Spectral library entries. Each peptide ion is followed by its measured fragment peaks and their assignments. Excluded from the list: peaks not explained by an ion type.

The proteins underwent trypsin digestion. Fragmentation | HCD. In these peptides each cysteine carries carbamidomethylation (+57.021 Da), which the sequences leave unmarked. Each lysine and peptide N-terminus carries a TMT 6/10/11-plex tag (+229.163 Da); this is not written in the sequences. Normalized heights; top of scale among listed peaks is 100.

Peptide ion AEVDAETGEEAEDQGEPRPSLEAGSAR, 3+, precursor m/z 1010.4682
158.091 9 y1-NH3
175.118 36 y1
187.070 7 internal DA
201.086 6 internal AE
230.169 34 tag ion
254.160 7 internal PR
273.211 12 a1
301.205 19 b1
316.112 5 internal DAE
390.207 5 y4
402.252 11 a2
417.159 5 internal DAET
430.247 37 b2
461.244 30 y5
501.320 6 a3
529.314 14 b3
562.293 6 y11-NH3²⁺
570.805 88 y11²⁺
590.284 5 y6
644.340 64 b4
663.836 6 y13²⁺
703.369 5 y7
715.376 22 b5
718.860 10 y14-H2O²⁺
719.355 13 y14-NH3²⁺
727.865 100 y14²⁺
785.378 14 y15²⁺
816.423 6 a6
844.418 40 b6
885.417 17 y17²⁺
887.450 54 y9
945.465 14 b7
949.938 8 y18²⁺
1002.486 11 b8
1004.465 8 prec-H2O³⁺
1042.969 7 y20²⁺
1071.977 5 b18²⁺
1093.493 15 y21²⁺
1123.577 35 y11-NH3
1131.528 15 b9
1140.603 14 y11
1193.532 37 y23²⁺
1251.045 12 y24²⁺
1260.569 11 b10
1285.082 8 b22²⁺
1300.578 10 y25²⁺
1309.642 9 y13-NH3
1331.607 5 b11
1365.100 6 y26²⁺
1454.723 6 y14
1460.647 6 b12
1552.724 5 y15-NH3
1575.672 16 b13
1889.791 5 b16
Probability correct: 99%

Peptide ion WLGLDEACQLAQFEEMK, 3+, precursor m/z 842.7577
120.080 15 immonium F
133.042 46 immonium C(cam)
200.102 12 internal AQ
214.153 4 internal QL-CO
230.169 51 tag ion
232.074 8 internal AC
242.148 5 internal QL
245.075 24 internal DE
249.122 6 internal FE-CO
277.116 6 internal FE
286.138 6 internal GLD
289.095 33 internal CQ
376.273 56 y1
388.252 5 a1
416.247 26 b1
507.312 49 y2
511.759 5 y6-H2O²⁺
529.329 29 b2
586.350 38 b3
618.342 8 y3-H2O
636.354 46 y3
671.439 9 a4
699.433 55 b4
747.384 8 y4-H2O
765.395 51 y4
814.459 100 b5
912.461 49 y5
915.506 13 a6
943.500 98 b6
986.542 10 a7
996.525 6 b7-H2O
1014.537 90 b7
1022.508 9 y6-H2O
1023.494 14 y6-NH3
1040.519 19 y6
1111.556 24 y7
1146.573 11 a8
1174.568 25 b8
1224.642 4 y8
1274.630 6 a9
1302.624 20 b9
1415.710 5 b10
Probability correct: 99%